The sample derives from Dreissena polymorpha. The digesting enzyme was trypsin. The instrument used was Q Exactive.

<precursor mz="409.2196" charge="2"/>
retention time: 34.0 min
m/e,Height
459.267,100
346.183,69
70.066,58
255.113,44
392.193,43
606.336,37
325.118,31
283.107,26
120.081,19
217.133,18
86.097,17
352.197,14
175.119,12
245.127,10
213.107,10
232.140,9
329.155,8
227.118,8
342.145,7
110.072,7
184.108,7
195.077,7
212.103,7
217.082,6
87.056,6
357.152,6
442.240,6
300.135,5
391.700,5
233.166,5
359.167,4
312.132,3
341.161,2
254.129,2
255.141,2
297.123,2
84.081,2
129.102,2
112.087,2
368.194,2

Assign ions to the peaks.
70.07: imm P, 86.10: imm L/I, 87.06: a1, 112.09: imm R-NH3, 120.08: imm F, 175.12: y1, 184.11: a2, 195.08: b2-NH3, 212.10: b2, 217.13: internal-PF-CO, 232.14: y2, 245.13: internal-PF, 329.16: y3-NH3, 341.16: b3-H2O, 342.15: b3-NH3, 346.18: y3, 352.20: y6 2+, 359.17: b3, 442.24: y4-NH3, 459.27: y4, 606.34: y5

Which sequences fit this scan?
NPFINGR
How sure: high, 99%

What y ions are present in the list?
y1, y2, y3, y4, y5 and y6.

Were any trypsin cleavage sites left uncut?
Count: 0.

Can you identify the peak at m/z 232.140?
The ion y2 accounts for m/z 232.140: the last 2 residues (GR), charge 1+.

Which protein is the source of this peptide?
Uncharacterized protein (DPMN_119122, A0A9D4GIP1), residues 22 to 28.